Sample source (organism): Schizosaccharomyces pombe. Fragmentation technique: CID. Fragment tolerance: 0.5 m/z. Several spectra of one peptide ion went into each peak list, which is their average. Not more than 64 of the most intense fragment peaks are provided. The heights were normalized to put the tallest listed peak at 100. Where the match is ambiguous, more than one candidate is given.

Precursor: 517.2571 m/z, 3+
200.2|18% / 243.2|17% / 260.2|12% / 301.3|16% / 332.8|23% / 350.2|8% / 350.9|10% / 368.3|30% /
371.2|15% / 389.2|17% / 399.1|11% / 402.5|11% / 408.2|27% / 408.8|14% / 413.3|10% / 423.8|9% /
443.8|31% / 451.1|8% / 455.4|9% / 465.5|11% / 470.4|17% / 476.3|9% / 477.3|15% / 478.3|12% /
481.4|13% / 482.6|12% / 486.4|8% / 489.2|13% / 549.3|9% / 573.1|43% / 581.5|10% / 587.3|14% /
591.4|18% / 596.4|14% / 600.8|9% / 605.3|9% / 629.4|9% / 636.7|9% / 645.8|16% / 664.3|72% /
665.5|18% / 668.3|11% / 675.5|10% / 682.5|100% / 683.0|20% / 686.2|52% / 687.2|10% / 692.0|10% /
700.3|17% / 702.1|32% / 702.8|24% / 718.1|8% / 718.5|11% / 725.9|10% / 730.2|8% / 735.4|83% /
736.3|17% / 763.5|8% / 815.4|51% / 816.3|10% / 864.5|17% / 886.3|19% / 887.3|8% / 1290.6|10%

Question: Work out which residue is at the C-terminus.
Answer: It is lysine (K).

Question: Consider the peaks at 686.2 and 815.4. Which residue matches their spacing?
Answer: Measured gap 129.2 versus residue mass 129.0: a match to glutamate (E).

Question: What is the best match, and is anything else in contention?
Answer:
* VSPEC[+57.0215]LEAFQELK 99%

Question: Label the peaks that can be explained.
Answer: 682.5: y11++, 735.4: y6, 664.3: y5, 686.2: b6, 815.4: b7, 573.1: b5, 702.1: b12++, 443.8: b8++, 368.3: y6++, 408.2: b7++, 332.8: y5++, 886.3: b8, 243.2: y2-NH3, 389.2: y3, 736.3: y6 iso1, 864.5: y7, 645.8: b11++, 371.2: y3-H2O, 489.2: y8++, 260.2: y2, 668.3: b6-H2O, 687.2: b6 iso1, 816.3: b7 iso1, 1290.6: b11, 725.9: y12++, 581.5: b10++, 413.3: b4, 887.3: b8 iso1, 718.1: y6-NH3

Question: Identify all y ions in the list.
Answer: y2, y3, y5, y6, y7, y8, y11 and y12.